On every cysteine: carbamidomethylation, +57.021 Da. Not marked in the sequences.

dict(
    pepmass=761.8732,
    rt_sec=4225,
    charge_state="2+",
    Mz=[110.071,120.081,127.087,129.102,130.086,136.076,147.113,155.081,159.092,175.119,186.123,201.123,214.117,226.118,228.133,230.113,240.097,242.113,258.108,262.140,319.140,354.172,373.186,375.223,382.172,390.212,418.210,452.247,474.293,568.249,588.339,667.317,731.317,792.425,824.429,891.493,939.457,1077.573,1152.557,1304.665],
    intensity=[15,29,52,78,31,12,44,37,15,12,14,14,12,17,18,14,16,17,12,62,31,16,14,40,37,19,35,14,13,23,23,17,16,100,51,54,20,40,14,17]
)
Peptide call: GPSGM[+15.9949]WVGFNVIDK
Assignment confidence: high
Error: +2.1 ppm | Intensity explained: 74% | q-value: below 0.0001 | Measured neutral mass: 1521.732 Da
Interpreted peaks: [(120.081, "Imm-F"), (127.087, "a2"), (129.102, "y1-H2O"), (130.086, "y1-NH3"), (147.113, "y1"), (155.081, "b2"), (159.092, "Imm-W"), (214.117, "a3"), (242.113, "b3"), (262.140, "y2"), (319.140, "internal GFN"), (375.223, "y3"), (382.172, "b5-CH4SO"), (418.210, "internal VGFN"), (474.293, "y4"), (568.249, "b6-CH4SO"), (588.339, "y5"), (667.317, "b7-CH4SO"), (731.317, "b7"), (792.425, "y7"), (891.493, "y8"), (1077.573, "y9"), (1304.665, "y12-CH4SO")]

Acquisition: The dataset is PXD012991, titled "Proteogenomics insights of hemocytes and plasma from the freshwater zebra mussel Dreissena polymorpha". The biological source of the sample is Dreissena polymorpha. Proteins run briefly into SDS-PAGE, excised as a single band, trypsin digested; peptides analysed by LC-MS/MS on a Q Exactive HF. Proteolysis: trypsin.